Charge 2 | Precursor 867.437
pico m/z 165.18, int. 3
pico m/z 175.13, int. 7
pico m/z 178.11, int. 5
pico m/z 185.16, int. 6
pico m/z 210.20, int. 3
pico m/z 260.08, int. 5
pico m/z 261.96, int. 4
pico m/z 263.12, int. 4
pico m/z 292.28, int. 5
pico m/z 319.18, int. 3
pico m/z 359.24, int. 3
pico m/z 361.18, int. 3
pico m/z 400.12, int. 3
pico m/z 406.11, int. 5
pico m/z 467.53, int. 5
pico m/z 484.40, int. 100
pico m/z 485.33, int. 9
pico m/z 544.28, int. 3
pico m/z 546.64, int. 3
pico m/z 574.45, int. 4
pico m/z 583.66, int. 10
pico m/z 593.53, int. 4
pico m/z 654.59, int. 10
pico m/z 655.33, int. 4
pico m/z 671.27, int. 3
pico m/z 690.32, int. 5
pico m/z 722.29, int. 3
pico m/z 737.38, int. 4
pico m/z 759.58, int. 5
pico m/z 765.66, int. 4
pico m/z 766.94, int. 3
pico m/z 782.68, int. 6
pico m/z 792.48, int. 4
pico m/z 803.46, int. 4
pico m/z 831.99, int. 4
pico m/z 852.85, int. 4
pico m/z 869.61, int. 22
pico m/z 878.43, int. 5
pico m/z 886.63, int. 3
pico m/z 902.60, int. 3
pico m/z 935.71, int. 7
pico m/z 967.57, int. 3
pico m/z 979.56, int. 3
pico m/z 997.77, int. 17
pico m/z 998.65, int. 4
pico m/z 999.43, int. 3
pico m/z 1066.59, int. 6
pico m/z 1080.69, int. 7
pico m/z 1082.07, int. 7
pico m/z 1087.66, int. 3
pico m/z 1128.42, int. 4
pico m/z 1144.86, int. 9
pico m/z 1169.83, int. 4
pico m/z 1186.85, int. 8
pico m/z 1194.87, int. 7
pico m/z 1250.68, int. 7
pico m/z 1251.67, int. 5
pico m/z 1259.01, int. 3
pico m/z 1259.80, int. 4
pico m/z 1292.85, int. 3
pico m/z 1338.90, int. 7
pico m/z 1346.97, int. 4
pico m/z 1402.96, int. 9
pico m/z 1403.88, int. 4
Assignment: ALM[Oxidation]GSNM[Oxidation]QSQAVPLVR
Assignment confidence: confident, 99%
Modified residues: oxidation on M3 and oxidation on M7; Chemical formula: C71H124N22O24S2; Calculated monoisotopic mass: 1732.8600 Da; Explained intensity: 58%; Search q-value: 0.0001; Protein match: DNA-directed RNA polymerase subunit beta (rpoB, Q9RVV9); Protein positions: 588-603; Species: Deinococcus radiodurans; Precursor neutral mass: 1732.859 Da
Explained peaks: 175.13 y1 | 185.16 b2 | 467.53 y4-NH3 | 484.40 y4 | 485.33 y4+i | 583.66 y5 | 654.59 y6 | 737.38 b7 | 765.66 y7-NH3 | 782.68 y7 | 869.61 y8 | 997.77 y9 | 998.65 y9+i | 1080.69 b10 | 1144.86 y10 | 1250.68 b12 | 1251.67 b12+i | 1259.01 y11 | 1402.96 y13 | 1403.88 y13+i

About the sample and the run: The protease used was trypsin. MS2 fragmentation method: HCD. Expect fragment mass errors of up to 0.5 m/z.